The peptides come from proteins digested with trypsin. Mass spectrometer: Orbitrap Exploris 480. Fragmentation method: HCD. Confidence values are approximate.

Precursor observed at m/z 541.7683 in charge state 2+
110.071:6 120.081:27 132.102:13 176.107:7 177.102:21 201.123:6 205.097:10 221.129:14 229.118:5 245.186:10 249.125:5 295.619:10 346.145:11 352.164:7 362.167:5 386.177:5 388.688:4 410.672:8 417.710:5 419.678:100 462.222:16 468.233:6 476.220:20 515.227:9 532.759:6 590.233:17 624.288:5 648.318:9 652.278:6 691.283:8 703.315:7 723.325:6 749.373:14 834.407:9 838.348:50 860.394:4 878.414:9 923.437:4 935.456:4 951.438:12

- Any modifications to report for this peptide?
  The answer is no.

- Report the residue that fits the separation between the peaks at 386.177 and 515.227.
  The difference is 129.050, which corresponds to glutamate (E), residue mass 129.043.

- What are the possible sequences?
  1) FTHEHADLL: 99%

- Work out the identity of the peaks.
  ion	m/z
b7^2	419.678
b7	838.348
imm F	120.081
b8^2	476.220
a2	221.129
y1	132.102
b8	951.438
y2	245.186
b4	515.227
y7	834.407
b7-H2O^2	410.672
b6	723.325
int. DL-CO	201.123
b5	652.278
imm H	110.071
y8^2	468.233
precursor-H2O^2	532.759
b2	249.125
a5	624.288
b3	386.177
b6^2	362.167
int. DL	229.118
y7^2	417.710
a8	923.437
y8	935.456

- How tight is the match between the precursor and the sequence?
  The calculated m/z equals 541.7669; accordingly, the error equals +2.6 ppm.

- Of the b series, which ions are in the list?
  b2, b3, b4, b5, b6, b7 and b8.

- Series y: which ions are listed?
  y1, y2, y7 and y8.

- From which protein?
  Succinate dehydrogenase / fumarate reductase flavoprotein subunit (SAMN02745218_02776, A0A1M5DB92, Desulfofundulus australicus), residues 62 to 70 (shared; other genes: 2).